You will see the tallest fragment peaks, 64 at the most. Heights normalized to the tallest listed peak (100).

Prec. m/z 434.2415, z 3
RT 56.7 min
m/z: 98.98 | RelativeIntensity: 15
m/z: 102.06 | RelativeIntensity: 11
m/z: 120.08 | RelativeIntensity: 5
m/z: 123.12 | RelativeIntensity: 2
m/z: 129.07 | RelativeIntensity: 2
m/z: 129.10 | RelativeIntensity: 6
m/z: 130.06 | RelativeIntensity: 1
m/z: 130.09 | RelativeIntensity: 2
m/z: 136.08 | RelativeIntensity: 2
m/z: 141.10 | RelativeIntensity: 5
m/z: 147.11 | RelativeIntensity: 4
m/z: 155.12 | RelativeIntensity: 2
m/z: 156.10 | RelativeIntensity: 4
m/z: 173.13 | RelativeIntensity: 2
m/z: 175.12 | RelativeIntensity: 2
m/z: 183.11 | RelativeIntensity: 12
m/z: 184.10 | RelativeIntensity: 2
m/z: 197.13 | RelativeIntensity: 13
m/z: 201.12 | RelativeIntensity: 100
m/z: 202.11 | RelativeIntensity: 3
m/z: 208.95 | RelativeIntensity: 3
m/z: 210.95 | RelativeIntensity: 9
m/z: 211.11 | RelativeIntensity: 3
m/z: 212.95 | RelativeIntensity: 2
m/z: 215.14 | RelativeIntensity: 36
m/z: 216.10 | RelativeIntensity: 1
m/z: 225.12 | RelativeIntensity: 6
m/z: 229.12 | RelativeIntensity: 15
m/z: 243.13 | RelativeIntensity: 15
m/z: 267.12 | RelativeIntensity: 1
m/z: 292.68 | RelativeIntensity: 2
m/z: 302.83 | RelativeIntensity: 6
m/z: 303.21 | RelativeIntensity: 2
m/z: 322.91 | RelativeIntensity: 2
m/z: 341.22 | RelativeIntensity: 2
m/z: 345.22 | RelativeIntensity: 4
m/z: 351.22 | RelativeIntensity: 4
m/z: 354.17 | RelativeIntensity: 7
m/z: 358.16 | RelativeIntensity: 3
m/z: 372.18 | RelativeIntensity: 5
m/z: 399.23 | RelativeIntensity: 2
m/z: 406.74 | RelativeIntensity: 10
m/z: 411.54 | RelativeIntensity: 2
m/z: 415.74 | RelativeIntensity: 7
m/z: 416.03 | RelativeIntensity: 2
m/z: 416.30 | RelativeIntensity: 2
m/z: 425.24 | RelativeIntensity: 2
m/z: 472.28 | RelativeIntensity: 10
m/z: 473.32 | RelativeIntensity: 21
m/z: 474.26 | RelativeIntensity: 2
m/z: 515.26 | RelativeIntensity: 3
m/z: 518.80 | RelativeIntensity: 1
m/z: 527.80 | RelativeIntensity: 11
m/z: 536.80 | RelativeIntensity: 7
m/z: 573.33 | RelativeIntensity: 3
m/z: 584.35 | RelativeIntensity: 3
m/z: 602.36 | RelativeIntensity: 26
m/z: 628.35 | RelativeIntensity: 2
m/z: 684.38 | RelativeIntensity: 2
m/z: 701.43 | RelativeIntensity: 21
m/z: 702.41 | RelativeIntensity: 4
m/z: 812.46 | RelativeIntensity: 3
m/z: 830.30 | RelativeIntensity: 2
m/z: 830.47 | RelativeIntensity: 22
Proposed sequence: DLEIEVEGLRK - near certain, 99%
Mods: none; Mass error: -0.6 ppm; Intensity explained: 74%; Cleavages seen: 9 of 10; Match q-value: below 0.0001; Species: Mus musculus
Fragment matches: y1 +K at 147.11; y2 +R at 303.21; y3 +L at 416.30; y4 +G at 473.32; y5 +E at 602.36; y6 +V at 701.43; y6^2 at 351.22; y7 +E at 830.47; y7^2 at 415.74; y8^2 +I at 472.28; y9^2 +E at 536.80; b2 +DL at 229.12; b3 +E at 358.16; y1-H2O at 129.10; y1-NH3 at 130.09; y5-H2O at 584.35; y5-H2O^2 at 292.68; y7-H2O at 812.46; y7-H2O^2 at 406.74; y9-H2O^2 at 527.80; b2-H2O at 211.11; a2 at 201.12; LE-CO internal at 215.14; LE-H2O internal at 225.12; LE internal at 243.13; EIE-H2O internal at 354.17; EIE internal at 372.18; VEGL internal at 399.23; imm(E) at 102.06

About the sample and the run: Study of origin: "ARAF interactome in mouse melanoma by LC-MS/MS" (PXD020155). Species sampled: Mus musculus. Sample conditions: strain: NRAS-mutated mouse melanoma cells; material: cultured melanoma cells; medium: HAM F-12 with 10% fetal bovine serum; extract: anti-ARAF immunoprecipitation, on-bead tryptic digest. Protein cleavage by trypsin. For these measurements the instrument was Q Exactive HF-X and fragmentation was done by HCD.